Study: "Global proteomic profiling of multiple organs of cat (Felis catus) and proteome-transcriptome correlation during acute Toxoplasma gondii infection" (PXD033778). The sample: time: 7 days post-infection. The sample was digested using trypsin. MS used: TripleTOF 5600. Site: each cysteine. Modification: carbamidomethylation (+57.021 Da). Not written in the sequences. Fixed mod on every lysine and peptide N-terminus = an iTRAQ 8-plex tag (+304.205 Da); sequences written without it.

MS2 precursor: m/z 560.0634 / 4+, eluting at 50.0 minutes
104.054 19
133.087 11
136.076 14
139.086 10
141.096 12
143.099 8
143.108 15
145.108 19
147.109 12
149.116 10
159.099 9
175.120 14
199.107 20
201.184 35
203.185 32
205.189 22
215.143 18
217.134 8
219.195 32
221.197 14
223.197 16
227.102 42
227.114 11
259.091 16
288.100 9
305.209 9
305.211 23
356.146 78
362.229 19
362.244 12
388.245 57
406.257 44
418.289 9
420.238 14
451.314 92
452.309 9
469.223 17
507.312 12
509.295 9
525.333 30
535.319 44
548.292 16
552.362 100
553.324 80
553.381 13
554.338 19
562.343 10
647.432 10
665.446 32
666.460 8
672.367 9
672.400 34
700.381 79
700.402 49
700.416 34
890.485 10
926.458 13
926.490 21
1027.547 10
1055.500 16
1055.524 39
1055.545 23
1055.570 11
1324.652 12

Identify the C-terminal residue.
Lysine, i.e. K.

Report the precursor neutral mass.
Using (m/z − 1.00728) × 4, the mass is 2236.224 Da.

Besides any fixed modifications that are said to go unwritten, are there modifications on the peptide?
No, none to report.

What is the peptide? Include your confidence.
* TFFPEEISSMVLTK, probability 99%

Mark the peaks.
552.362 -> y(2); 451.314 -> y(1); 553.324 -> b(2); 356.146 -> internal-PEE; 700.402 -> b(3); 406.257 -> b(1); 535.319 -> y(7)^2; 672.400 -> a(3); 665.446 -> y(3); 525.333 -> a(2); 305.211 -> whole tag; 1055.545 -> b(6); 926.490 -> b(5); 104.054 -> Imm-M; 469.223 -> internal-PEEI; 1324.652 -> b(9)-H2O; 647.432 -> y(3)-H2O

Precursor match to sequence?
Computed m/z 560.0641, giving -1.3 ppm error.

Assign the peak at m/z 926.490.
m/z 926.490 represents b(5), namely the first 5 residues (TFFPE), charge 1+.

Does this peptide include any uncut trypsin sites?
No missed cleavages.